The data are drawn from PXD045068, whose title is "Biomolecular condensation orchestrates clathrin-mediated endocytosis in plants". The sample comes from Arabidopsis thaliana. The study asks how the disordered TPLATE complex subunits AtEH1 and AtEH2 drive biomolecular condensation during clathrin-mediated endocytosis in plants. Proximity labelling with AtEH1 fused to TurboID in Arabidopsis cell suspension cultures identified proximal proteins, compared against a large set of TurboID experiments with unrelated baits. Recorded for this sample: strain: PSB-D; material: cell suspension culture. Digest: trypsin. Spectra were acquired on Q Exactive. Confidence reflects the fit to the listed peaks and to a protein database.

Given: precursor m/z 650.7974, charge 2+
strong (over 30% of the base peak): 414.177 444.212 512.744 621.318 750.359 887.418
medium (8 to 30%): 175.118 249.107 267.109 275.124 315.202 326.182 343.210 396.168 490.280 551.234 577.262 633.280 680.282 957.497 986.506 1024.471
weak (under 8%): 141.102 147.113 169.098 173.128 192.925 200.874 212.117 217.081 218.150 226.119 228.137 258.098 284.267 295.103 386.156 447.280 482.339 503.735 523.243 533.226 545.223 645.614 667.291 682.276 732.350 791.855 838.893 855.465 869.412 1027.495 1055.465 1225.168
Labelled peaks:
141.102	PA-CO internal
169.098	PA internal
175.118	y1
267.109	EH internal
275.124	HH internal
326.182	y3-NH3
343.210	y3
396.168	b3-H2O
414.177	b3
444.212	y7^2
490.280	y4
503.735	y8-H2O^2
512.744	y8^2
523.243	a4
533.226	b4-H2O
551.234	b4
577.262	y9^2
621.318	y5
680.282	b5
732.350	y6-H2O
750.359	y6
869.412	y7-H2O
887.418	y7
1024.471	y8
Top hit: FEHHEMFPAR [99%]
Mods: none | Theoretical neutral mass: 1299.5819 Da | Bond coverage: 8 of 9 | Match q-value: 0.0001 | Measured neutral mass: 1299.580 Da